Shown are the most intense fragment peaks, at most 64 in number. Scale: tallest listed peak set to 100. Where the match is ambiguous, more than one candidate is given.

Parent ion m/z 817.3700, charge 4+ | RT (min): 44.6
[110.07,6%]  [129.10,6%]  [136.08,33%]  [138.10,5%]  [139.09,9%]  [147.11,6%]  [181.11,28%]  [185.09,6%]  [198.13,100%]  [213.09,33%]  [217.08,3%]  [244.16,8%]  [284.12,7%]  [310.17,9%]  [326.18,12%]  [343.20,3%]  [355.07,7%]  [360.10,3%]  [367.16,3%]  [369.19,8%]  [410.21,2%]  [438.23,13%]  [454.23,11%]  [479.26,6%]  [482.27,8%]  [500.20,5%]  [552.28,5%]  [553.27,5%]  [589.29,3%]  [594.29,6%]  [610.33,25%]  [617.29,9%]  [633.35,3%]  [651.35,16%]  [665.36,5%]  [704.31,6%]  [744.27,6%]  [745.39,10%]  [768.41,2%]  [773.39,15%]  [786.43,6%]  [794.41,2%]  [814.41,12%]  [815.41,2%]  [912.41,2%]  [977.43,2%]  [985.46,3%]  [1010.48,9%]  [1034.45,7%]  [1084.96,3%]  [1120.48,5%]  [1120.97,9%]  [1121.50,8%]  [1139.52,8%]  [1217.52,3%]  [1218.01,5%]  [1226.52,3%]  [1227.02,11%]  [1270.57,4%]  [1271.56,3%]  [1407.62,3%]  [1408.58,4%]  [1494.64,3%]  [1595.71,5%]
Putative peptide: (ac)-RPDIQYPDATDEDITSHMESEELNGAYK - 90%
Mods: acetylation on the N-terminus; Formula: C138H208N36O54S; Error: +4.6 ppm; Backbone bonds with an ion: 17 of 27; Stretches of unproven order: R1-Y6, P7-D8, D11-E12, D13-I14, S20-E21, G25-A26
Identified fragments: 110.07 [imm H], 129.10 [y(1)-H2O], 136.08 [imm Y], 147.11 [y(1)], 284.12 [internal PDA], 310.17 [y(2)], 360.10 [internal DED], 438.23 [y(4)], 454.23 [internal PDIQ], 500.20 [internal PDATD], 552.28 [y(5)], 665.36 [y(6)], 704.31 [y(12)++], 794.41 [y(7)], 815.41 [b(6)], 912.41 [y(16)++], 1010.48 [y(9)], 1034.45 [y(18)++], 1084.96 [y(19)++], 1120.48 [y(20)++], 1121.50 [y(10)-H2O], 1139.52 [y(10)], 1217.52 [y(22)-H2O++], 1218.01 [y(22)-NH3++], 1226.52 [y(22)++], 1270.57 [y(11)], 1407.62 [y(12)], 1494.64 [y(13)], 1595.71 [y(14)]

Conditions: Derived from Homo sapiens. Cleaved with trypsin. Fragmentation technique: HCD.